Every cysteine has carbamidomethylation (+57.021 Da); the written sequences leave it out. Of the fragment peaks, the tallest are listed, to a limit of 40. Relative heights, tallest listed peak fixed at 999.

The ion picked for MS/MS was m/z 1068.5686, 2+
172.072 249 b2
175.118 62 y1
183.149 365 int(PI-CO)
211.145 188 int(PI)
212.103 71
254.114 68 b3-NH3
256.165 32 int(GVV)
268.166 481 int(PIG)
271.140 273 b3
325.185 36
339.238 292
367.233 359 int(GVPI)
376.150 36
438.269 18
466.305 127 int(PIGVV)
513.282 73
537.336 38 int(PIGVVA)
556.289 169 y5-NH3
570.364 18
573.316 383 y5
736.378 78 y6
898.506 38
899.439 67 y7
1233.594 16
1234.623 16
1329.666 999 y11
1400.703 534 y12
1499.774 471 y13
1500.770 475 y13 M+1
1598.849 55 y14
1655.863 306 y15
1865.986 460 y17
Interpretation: NGVPIGVVAPSFVYYPPGFR
Certainty: 99%
Alternatives: n/a
Molecular formula: C104H150N24O25; Monoisotopic mass: 2135.1204 Da; Residues whose order the peaks leave open: N1-G2, P4-I5, P10-V13, P16-F19

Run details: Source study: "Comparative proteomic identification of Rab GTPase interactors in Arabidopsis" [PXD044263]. Sample species: Arabidopsis thaliana. Experimental condition: strain: Col-0; material: roots; treatment: naphthyl acetic acid; dose: 5 µM; time: 3 days after treatment (17 days growth); medium: 0.3x Murashige and Skoog, 1% sucrose, liquid; extract: anti-GFP co-immunoprecipitation of crosslinked microsomes. The protease here was trypsin. Analysis was carried out on Q Exactive.